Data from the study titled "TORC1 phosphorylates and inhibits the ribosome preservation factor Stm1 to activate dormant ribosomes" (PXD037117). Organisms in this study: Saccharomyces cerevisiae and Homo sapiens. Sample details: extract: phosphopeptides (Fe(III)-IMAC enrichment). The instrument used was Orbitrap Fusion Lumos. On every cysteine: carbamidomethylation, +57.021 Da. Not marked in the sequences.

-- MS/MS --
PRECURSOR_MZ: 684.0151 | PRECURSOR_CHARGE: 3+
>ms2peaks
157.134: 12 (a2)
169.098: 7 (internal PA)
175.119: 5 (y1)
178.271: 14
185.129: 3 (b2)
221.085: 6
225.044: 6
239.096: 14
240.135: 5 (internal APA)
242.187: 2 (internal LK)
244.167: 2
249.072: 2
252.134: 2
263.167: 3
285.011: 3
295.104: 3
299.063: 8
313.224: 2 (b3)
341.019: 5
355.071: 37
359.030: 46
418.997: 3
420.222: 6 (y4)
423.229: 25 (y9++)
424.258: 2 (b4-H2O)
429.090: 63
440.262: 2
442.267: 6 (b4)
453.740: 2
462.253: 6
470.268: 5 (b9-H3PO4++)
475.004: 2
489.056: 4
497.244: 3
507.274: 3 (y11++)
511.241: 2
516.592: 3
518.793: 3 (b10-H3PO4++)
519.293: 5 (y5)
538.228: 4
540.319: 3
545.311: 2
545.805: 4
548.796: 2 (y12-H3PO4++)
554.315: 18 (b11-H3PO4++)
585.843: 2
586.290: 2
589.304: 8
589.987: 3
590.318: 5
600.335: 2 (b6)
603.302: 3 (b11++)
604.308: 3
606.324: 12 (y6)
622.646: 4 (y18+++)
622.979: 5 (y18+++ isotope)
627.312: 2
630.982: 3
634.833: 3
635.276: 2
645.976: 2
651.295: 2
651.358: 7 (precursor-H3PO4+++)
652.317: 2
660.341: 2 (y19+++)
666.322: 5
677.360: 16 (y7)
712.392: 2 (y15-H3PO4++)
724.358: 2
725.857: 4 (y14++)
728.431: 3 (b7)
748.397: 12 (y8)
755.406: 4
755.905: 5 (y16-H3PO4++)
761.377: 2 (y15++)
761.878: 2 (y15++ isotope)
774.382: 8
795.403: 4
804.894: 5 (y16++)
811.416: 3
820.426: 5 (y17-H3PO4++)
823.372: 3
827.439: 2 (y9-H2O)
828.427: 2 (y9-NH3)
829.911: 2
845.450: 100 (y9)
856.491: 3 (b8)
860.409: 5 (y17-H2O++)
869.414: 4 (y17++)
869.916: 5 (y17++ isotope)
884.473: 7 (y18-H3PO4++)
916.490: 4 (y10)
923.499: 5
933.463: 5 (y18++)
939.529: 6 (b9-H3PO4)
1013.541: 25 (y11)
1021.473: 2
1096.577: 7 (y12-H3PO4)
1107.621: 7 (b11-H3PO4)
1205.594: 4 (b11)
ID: ALKESAKQT[Phospho]PAPAASVTGSR - confident
Formula: C83H145N26O32P
Calculated monoisotopic mass: 2049.0256 Da
Intensity explained: 54%
Backbone bonds with an ion: 17 of 19
Precursor neutral mass: 2049.023 Da